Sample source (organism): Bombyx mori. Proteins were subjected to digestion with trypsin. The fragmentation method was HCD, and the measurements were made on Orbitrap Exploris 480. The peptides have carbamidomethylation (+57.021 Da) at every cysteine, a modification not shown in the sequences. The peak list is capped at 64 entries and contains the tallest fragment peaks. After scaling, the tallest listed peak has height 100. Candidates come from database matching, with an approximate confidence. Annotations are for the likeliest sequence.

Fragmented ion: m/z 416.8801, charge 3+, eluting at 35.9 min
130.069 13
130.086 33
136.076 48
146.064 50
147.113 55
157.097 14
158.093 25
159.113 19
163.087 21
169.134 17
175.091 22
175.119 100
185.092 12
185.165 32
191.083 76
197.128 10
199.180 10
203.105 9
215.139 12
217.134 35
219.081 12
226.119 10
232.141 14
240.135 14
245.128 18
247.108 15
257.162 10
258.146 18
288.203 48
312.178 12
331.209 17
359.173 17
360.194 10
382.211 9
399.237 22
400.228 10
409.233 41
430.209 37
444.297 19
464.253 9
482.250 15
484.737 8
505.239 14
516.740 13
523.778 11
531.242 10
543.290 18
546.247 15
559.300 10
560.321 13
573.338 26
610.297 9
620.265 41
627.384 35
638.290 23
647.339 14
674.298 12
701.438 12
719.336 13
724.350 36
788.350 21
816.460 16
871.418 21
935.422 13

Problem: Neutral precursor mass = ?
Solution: 1247.618 Da, found by subtracting 1.00728 from the m/z and multiplying the difference by 3.

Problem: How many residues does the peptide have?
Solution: Residues: 11.

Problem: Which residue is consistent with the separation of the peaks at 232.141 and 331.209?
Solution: Taking the difference yields 99.068, in agreement with valine (V), residue mass 99.068.

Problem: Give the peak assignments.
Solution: 158.093: y1-NH3; 175.091: a2; 175.119: y1; 232.141: y2; 331.209: y3; 444.297: y4; 464.253: y8-H2O(2+); 523.778: y9(2+); 559.300: y10(2+); 573.338: y5; 701.438: y6; 816.460: y7

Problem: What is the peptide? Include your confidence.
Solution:
- MATEDKEIVGR, almost certain

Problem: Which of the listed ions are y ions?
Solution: y1, y2, y3, y4, y5, y6, y7, y9 and y10.

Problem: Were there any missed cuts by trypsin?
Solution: Cleavage did not occur after K6; the total is 1.

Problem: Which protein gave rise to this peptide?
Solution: Tripeptidyl-peptidase 2 (A0A8R1WFF1), residues 761 to 771; it is shared, with other genes numbering 1.

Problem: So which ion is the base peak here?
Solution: The annotation at m/z 175.119 is y1, which stands for the last residue (R), charge 1+.